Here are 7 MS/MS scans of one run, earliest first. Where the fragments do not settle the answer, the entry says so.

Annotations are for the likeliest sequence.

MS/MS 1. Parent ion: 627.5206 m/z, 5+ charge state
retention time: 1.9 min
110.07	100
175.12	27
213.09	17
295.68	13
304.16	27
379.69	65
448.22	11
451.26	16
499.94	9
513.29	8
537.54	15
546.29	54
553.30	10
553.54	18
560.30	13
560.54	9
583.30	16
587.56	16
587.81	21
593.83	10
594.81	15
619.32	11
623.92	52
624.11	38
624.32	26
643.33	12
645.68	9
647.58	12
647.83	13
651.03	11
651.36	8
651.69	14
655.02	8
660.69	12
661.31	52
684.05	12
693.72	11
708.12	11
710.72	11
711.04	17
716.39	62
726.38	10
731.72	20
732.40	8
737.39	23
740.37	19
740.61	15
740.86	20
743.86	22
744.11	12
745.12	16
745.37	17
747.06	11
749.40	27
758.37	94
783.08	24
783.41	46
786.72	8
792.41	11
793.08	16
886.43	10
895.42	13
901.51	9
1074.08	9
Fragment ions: 175.12 y1+ +R, 304.16 y2+ +E, 546.29 y4+ +LE, 661.31 y5+ +D, 758.37 y6+ +P, 379.69 y6++, 895.42 y7+ +H, 448.22 y7++, 295.68 b2++ +[TMTpro]-ER, 901.51 b5+ +PVD, 451.26 b5++, 593.83 b7++ +RE, 749.40 b10++ +PVD, 499.94 b10+++, 792.41 b17+++, 623.92 precursor-NH3^5, 213.09 int. PD, 110.07 Imm-H, 624.11 precursor-NH3^5 isotope, 624.32 precursor-NH3^5 2nd isotope
First choice: [TMTpro]-ERPVDREPVDREPVVC[Carbamidomethyl]HPDLEER selected as M+1 (90%)
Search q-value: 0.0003

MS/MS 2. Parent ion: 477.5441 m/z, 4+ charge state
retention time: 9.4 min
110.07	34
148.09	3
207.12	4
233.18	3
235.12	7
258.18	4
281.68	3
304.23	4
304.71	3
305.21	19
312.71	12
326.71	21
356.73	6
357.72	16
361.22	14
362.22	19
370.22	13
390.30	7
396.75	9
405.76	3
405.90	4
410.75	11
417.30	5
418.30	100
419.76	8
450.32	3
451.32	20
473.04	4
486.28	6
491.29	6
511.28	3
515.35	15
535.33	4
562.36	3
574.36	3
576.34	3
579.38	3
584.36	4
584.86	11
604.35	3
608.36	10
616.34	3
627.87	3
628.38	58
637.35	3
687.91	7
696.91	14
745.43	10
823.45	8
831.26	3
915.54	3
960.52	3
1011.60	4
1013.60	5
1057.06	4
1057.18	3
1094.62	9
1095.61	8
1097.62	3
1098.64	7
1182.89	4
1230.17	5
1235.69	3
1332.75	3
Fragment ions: 451.32 y1+ +K[TMTpro], 579.38 y2+ +Q, 535.33 y6++, 584.86 y7++ +V, 628.38 y8++ +S, 696.91 y9++ +H, 745.43 y10++ +P, 418.30 b1+ +[TMTpro]-L, 515.35 b2+ +P, 326.71 b3++ +H, 370.22 b4++ +S, 419.76 b5++ +V, 608.36 b8++ +LLE[Cation:Na], 562.36 y2-NH3+, 281.68 y2-NH3++, 687.91 y9-H2O++, 361.22 b4-H2O++, 410.75 b5-H2O++, 390.30 a1+, 473.04 precursor-H2O++++, 207.12 int. PH-CO, 235.12 int. PH, 110.07 Imm-H, 305.21 cleaved tag
First choice: [TMTpro]-LPHSVLLEIQK[TMTpro] plus a sodium ion in place of a proton (+21.982 Da), site not determined (90%)

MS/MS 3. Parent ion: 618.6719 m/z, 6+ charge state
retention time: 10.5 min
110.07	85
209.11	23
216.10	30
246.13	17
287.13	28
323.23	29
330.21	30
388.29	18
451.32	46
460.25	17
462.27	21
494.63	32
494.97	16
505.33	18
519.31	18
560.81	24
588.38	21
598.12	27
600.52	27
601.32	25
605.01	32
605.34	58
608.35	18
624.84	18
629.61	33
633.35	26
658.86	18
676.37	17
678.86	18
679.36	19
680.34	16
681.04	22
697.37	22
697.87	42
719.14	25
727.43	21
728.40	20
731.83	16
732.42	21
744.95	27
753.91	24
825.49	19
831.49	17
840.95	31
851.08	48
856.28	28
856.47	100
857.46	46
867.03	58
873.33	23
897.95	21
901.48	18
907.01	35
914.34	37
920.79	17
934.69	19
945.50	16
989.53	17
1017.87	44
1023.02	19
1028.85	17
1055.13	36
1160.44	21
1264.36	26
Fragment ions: 462.27 y4+, 825.49 y7+ +HLI, 560.81 y10++ +TGH, 697.37 y12++ +C[Carbamidomethyl]L, 753.91 y13++ +L, 519.31 b2+ +[TMTpro]-VD, 633.35 b3+ +N, 732.42 b4+ +V, 831.49 b5+ +V, 494.63 b10+++, 907.01 b13++ +YPA, 605.01 b13+++, 681.04 b15+++ +VE, 608.35 y11-H2O++, 110.07 Imm-H, 605.34 b13+++ isotope, 697.87 y12++ isotope
First choice: [TMTpro]-VDNVVLHRPFYPAVEGTLC[Carbamidomethyl]LTGHHLILSSR selected as M+2 (85%)
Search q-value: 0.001

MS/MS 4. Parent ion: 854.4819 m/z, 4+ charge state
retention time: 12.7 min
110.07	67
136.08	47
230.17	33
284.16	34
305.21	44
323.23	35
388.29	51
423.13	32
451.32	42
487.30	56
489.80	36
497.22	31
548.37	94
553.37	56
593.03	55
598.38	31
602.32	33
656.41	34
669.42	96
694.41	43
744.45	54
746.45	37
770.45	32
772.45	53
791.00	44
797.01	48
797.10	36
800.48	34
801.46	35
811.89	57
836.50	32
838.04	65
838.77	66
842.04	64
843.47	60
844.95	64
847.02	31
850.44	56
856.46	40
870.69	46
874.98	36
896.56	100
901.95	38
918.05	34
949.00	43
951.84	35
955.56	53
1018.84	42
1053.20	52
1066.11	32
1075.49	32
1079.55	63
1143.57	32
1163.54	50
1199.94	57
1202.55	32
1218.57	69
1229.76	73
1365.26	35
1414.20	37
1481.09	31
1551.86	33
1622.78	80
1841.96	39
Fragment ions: 487.30 y4+, 602.32 y5+ +D, 843.47 y7+ +QL, 1218.57 y10+ +DEM, 1622.78 y14+, 811.89 y14++, 553.37 b5++, 847.02 b10++, 896.56 b11++ +V, 598.38 b3-H2O+, 110.07 Imm-H, 136.08 Imm-Y, 305.21 cleaved tag
First choice: [TMTpro]-ITPGK[TMTpro]PYILTVPGHLDEMQLDIQAR selected as M+1 (90%)
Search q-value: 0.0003

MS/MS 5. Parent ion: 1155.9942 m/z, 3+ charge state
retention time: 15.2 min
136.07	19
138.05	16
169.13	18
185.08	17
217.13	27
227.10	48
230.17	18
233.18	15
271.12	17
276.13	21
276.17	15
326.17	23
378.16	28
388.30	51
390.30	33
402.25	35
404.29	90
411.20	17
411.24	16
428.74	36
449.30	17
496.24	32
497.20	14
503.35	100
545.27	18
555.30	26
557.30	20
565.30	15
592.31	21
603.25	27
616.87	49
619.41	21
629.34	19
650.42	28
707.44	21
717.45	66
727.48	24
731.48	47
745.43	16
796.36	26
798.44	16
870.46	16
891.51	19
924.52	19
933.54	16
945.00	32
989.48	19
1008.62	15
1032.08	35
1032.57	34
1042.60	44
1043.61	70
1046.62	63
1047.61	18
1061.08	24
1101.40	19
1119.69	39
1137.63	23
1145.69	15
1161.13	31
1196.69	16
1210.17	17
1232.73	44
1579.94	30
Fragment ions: 1119.69 y8+, 1579.94 y12+, 1032.08 y16++, 1210.17 y20++, 404.29 b1+ +[TMTpro]-V, 503.35 b2+ +V, 650.42 b3+ +F, 707.44 b4+ +G, 933.54 b6+ +PE, 1046.62 b7+ +L, 1145.69 b8+ +V, 1232.73 b9+ +S
First choice: [TMTpro]-VVFGPELVSLGPEEQFTVLSLSAGRPK[TMTpro] selected as M+1 (85%)
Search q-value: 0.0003

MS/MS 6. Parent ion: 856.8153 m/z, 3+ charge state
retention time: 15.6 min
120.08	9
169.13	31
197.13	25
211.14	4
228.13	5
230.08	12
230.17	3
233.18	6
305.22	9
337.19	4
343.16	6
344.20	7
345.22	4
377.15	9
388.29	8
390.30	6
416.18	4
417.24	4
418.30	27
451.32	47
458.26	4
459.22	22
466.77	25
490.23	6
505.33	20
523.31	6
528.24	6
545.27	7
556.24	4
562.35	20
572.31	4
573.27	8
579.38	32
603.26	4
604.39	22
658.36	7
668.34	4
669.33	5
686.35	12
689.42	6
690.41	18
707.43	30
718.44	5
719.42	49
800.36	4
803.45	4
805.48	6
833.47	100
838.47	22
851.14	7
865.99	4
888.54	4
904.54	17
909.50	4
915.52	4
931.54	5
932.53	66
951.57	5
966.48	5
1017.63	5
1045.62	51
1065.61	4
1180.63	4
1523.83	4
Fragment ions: 451.32 y1+ +K[TMTpro], 579.38 y2+ +Q, 707.43 y3+ +Q, 838.47 y4+ +M, 951.57 y5+ +L, 1065.61 y6+ +N, 1180.63 y7+ +D, 1523.83 y10+ +PVF, 418.30 b1+ +[TMTpro]-I, 505.33 b2+ +S, 604.39 b3+ +V, 719.42 b4+ +N[Deamidated], 833.47 b5+ +N, 932.53 b6+ +V, 1045.62 b7+ +L, 562.35 y2-NH3+, 689.42 y3-H2O+, 690.41 y3-NH3+, 915.52 b6-NH3+, 390.30 a1+, 904.54 a6+, 1017.63 a7+, 851.14 precursor-NH3+++, 169.13 int. PV-CO, 197.13 int. PV, 211.14 int. LP, 228.13 int. NL, 230.08 int. N[Deamidated]N, 343.16 int. DNL, 344.20 int. PVF, 377.15 int. FDN, 416.18 int. SVN[Deamidated]N, 459.22 int. PVFD, 490.23 int. FDNL, 573.27 int. PVFDN, 686.35 int. PVFDNL, 120.08 Imm-F, 305.22 cleaved tag
First choice: [TMTpro]-ISVN[Deamidated]NVLPVFDNLMQQK[TMTpro] (90%); else [TMTpro]-ISVNN[Deamidated]VLPVFDNLMQQK[TMTpro] (10%)
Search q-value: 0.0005

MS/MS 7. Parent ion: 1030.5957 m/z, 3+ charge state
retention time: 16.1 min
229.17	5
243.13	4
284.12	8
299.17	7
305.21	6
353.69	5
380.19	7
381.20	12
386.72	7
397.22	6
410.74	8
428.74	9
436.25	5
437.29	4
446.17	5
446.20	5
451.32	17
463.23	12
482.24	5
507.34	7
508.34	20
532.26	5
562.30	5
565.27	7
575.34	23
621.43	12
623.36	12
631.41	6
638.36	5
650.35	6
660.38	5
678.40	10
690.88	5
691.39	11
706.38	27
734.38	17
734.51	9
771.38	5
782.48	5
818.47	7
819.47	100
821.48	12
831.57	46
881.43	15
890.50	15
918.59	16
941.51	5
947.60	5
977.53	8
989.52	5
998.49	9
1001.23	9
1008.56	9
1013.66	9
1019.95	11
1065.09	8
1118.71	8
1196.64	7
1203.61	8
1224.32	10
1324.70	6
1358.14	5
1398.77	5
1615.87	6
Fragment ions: 451.32 y1+ +K[TMTpro], 508.34 y2+ +G, 621.43 y3+ +I, 734.51 y4+ +I, 831.57 y5+ +P, 918.59 y6+ +S, 1118.71 y8+ +SL, 575.34 b4+, 706.38 b5+ +M, 819.47 b6+ +I, 1013.66 y7-H2O+, 507.34 y7-H2O++, 243.13 int. EI, 284.12 int. GPQ[Deamidated], 305.21 cleaved tag
First choice: [TMTpro]-GAAAMIPGPQ[Deamidated]TVATEIRSLSPIIGK[TMTpro] selected as M+2 (50%); else [TMTpro]-GAAAMIPGPQTVATEIRSLSPIIGK[TMTpro] selected as M+3 (40%)

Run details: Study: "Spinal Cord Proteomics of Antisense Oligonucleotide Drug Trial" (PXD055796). The sample under study is from Homo sapiens. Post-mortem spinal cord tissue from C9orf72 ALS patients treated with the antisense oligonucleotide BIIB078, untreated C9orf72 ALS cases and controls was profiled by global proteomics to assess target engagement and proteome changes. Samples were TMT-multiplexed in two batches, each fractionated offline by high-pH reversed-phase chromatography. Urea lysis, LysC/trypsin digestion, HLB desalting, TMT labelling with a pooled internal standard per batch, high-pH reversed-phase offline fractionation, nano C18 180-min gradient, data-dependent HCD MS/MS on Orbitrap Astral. Conditions of this sample: run type: fraction series; material: spinal cord tissue; extract: high-pH reversed-phase peptide fraction; fraction: 25. For digestion, trypsin was used. Instrument: Orbitrap Astral; fragmentation: HCD.